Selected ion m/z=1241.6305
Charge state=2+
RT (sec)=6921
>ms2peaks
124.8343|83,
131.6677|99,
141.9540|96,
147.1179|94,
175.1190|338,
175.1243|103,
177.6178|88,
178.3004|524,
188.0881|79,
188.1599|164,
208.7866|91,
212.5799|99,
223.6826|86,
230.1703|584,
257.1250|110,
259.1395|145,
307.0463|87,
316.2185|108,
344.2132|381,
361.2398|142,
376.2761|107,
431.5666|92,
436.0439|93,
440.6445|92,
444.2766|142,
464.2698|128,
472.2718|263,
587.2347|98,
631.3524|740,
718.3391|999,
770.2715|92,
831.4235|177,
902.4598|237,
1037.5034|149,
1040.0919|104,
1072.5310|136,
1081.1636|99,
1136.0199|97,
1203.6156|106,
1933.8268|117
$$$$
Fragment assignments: [(175.1190, "y1 +R"), (631.3524, "y6"), (1037.5034, "y10"), (344.2132, "b1 +[+229.1629]-N"), (472.2718, "b2 +Q"), (718.3391, "b4 +MD"), (831.4235, "b5 +I"), (902.4598, "b6 +A"), (1203.6156, "b9 +TSL"), (259.1395, "y2-NH3"), (1072.5310, "b8-H2O"), (316.2185, "a1"), (444.2766, "a2"), (257.1250, "int ANA"), (230.1703, "whole tag")]
Match: [+229.1629]-NQMDIATSLLEYGADANAVTR (probable)
Modifications: a TMT 6/10/11-plex tag on the N-terminus
Precursor mass error: +3.7 ppm
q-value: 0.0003
From protein: Ankyrin-3 (Ank3, G5E8K5)
Location: 625-645
Neutral mass: 2481.246 Da

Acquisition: Sample origin: Mus musculus. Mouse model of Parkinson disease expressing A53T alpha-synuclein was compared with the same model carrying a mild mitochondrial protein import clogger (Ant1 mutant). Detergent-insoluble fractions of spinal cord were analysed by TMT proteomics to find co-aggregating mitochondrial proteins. Proteolysis: trypsin. MS used: Orbitrap Fusion Lumos.